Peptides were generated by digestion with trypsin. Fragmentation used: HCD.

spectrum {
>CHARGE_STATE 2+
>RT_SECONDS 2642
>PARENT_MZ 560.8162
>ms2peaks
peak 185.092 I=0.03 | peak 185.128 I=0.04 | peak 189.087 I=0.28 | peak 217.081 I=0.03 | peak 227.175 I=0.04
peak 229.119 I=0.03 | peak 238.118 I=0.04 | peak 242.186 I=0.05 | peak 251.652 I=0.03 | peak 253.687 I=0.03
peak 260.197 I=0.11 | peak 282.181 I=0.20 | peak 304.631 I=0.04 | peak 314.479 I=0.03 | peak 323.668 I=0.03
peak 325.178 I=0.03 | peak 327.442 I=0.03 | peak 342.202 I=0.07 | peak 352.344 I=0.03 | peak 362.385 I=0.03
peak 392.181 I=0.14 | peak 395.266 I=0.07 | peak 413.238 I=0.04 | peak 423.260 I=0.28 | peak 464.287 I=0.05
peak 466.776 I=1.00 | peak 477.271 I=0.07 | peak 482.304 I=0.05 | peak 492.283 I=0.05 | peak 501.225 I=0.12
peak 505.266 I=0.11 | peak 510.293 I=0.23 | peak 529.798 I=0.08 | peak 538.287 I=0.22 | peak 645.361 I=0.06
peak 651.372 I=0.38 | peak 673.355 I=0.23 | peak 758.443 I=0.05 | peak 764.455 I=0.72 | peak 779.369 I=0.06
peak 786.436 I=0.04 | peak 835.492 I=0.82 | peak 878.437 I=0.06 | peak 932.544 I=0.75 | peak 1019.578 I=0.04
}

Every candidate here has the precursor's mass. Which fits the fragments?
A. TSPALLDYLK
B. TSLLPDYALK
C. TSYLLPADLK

TSPALLDYLK, listed as A. How many b and y ions does each candidate match? 11 for A, 6 for B and 6 for C.

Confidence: secure
Fragment annotation: 185.092 (internal SP); 185.128 (internal AL); 189.087 (b2); 227.175 (internal LL); 229.119 (internal LD); 242.186 (y2-H2O); 260.197 (y2); 282.181 (internal PAL); 342.202 (internal LLD); 392.181 (internal LDY); 395.266 (internal PALL); 413.238 (internal ALLD); 423.260 (y3); 466.776 (y8++); 505.266 (internal LLDY); 510.293 (y9++); 538.287 (y4); 651.372 (y5); 673.355 (internal PALLDY); 764.455 (y6); 835.492 (y7); 932.544 (y8); 1019.578 (y9)